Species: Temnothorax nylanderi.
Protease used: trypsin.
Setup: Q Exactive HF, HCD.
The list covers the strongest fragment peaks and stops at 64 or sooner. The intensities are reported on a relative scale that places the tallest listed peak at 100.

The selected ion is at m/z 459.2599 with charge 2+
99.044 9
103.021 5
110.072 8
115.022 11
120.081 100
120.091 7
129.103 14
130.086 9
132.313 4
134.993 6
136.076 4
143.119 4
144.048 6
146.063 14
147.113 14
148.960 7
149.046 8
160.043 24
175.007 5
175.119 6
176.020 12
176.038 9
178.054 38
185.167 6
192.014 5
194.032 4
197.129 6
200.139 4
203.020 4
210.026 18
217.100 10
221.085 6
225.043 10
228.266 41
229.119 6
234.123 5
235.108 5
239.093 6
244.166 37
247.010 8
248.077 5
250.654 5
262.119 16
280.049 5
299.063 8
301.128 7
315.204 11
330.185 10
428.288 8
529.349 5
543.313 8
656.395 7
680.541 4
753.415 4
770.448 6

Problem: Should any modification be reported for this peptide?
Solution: Negative.

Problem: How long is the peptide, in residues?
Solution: 8 residues.

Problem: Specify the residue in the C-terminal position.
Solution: The residue is lysine (K).

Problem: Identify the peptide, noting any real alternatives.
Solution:
- FNIDLAPK (firm, 99%)

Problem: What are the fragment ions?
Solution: 120.081 immonium F; 129.103 y1-H2O+; 130.086 y1-NH3+; 147.113 y1+; 234.123 a2+; 244.166 y2+; 262.119 b2+; 315.204 y3+; 428.288 y4+; 543.313 y5+; 656.395 y6+; 753.415 y7-NH3+; 770.448 y7+

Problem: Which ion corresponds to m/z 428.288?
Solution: The peak at m/z 428.288 is y4+: the last 4 residues (LAPK), charge 1+.

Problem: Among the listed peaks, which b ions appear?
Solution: b2.